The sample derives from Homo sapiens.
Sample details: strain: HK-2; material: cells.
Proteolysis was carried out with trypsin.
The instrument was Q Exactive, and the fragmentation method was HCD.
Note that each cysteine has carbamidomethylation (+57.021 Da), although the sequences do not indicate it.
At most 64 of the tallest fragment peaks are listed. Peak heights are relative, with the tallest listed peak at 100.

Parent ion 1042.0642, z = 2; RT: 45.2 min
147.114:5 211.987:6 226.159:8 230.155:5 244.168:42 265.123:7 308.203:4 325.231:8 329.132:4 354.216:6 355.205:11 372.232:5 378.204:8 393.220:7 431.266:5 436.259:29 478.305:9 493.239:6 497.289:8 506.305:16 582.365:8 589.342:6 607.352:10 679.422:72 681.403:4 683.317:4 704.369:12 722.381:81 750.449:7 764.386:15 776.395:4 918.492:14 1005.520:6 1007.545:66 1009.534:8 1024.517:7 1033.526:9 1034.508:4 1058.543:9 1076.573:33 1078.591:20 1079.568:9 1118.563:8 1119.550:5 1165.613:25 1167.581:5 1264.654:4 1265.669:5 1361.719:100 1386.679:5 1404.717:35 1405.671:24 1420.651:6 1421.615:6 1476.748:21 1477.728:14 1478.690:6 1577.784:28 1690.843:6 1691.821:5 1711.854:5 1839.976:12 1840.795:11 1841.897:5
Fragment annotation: 147.114 y1; 244.168 y2; 372.232 y3; 582.365 y5; 679.422 y6; 750.449 y7; 1007.545 y9; 1078.591 y10; 1165.613 y11; 1264.654 y12; 1361.719 y13; 1476.748 y14; 1577.784 y15; 230.155 b2; 393.220 b3; 506.305 b4; 607.352 b5; 722.381 b6; 918.492 b8; 1005.520 b9; 1076.573 b10; 1404.717 b13; 1711.854 b16; 1839.976 b17; 226.159 y2-H2O; 354.216 y3-H2O; 355.205 y3-NH3; 589.342 b5-H2O; 704.369 b6-H2O; 1058.543 b10-H2O; 1386.679 b13-H2O; 478.305 a4; 1033.526 p-NH3(2+); 265.123 int(TY); 329.132 int(APC); 378.204 int(TYI); 436.259 int(PPLQ)
Putative IDs: {"KTYITDPVSAPCAPPLQPK": "very strong"}
Modifications: only the fixed ones; Chemical formula: C94H151N23O28S; Theoretical neutral mass: 2082.0820 Da; Mass error: +15.3 ppm; Matched intensity: 79%; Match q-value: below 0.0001; From protein: Lipoma-preferred partner (LPP, Q93052); Location: 353-371; Observed mass: 2082.114 Da